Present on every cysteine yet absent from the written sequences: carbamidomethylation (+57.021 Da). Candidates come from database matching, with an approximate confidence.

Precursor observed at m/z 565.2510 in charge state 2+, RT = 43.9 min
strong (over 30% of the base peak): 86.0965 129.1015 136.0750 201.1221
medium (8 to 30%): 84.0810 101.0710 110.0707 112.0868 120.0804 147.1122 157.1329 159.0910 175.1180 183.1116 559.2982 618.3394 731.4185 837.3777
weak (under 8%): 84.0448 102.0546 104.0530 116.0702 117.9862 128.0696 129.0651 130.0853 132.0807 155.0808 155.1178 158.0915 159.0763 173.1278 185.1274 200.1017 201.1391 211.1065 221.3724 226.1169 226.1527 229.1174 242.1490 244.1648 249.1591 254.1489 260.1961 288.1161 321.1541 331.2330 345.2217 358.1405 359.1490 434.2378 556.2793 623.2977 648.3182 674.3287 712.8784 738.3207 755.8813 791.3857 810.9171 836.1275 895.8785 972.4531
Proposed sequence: EVYDMM[+15.9949]GIR
Posterior probability: 0.50
Runners-up: EVYDM[+15.9949]MGIR, probability 0.50
Localization is not certain.
Observed mass: 1128.487 Da
Fragment annotation (best match):
* 175.1180 = y(1)
* 345.2217 = y(3)
* 623.2977 = y(5)
* 738.3207 = y(6)
* 229.1174 = b(2)
* 158.0915 = y(1)-NH3
* 559.2982 = y(5)-CH4SO
* 674.3287 = y(6)-CH4SO
* 211.1065 = b(2)-H2O
* 102.0546 = a(1)
* 201.1221 = a(2)
* 84.0448 = Imm-E-H2O
* 86.0965 = Imm-L/I
* 104.0530 = Imm-M
* 112.0868 = Imm-R-NH3
* 136.0750 = Imm-Y

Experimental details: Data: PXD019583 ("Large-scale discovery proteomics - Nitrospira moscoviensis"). The analysed material came from Nitrospira moscoviensis. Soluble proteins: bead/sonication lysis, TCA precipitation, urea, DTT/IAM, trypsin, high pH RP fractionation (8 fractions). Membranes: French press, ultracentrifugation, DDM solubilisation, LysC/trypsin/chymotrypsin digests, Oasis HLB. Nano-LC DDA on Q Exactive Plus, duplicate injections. Experimental condition: run type: fraction series; strain: M-1; genome: NZ_CP011801.1; material: cells; medium: NOB mineral salts medium with nitrite; setting: membrane bioreactor, steady state; extract: soluble protein fraction, high pH reversed-phase fractionated; fraction: high pH fraction 4. Enzyme: trypsin.